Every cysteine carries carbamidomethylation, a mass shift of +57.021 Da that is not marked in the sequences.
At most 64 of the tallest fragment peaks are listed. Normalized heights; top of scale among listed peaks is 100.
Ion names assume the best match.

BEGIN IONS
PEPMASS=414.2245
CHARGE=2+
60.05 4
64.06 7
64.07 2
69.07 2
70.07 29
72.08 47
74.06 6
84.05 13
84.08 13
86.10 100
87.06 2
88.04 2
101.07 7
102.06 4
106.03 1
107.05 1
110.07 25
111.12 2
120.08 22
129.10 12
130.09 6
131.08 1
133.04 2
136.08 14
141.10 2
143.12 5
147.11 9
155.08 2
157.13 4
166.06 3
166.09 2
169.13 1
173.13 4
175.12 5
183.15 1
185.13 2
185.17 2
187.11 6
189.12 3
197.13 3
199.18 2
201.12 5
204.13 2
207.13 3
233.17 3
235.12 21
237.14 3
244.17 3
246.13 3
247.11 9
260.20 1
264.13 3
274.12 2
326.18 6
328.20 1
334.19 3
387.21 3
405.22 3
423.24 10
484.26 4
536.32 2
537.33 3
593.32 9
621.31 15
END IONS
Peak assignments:
y2+	189.12
y3+	326.18
y4+	423.24
y5+	536.32
b2-H2O+	274.12
b3-H2O+	387.21
b4-H2O+	484.26
b5-H2O+	621.31
a1+	101.07
a2+	264.13
int(PH-CO)	207.13
int(PH)	235.12
int(HV)	237.14
int(PHV)	334.19
imm(P)	70.07
imm(V)	72.08
imm(Q-NH3)	84.05
imm(L/I)	86.10
imm(H)	110.07
imm(Y)	136.08
Ranking:
  QYLPHVA (moderate, 65%)
Observed mass: 826.434 Da

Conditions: Source organism: Mus musculus. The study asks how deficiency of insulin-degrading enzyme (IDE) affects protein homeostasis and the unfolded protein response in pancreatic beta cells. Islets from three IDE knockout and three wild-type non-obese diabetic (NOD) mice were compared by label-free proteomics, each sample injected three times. The peptides come from proteins digested with trypsin. Instrument for these spectra: timsTOF. The peak lists were processed by MaxQuant, which moves fragments of known charge to their 1+ m/z.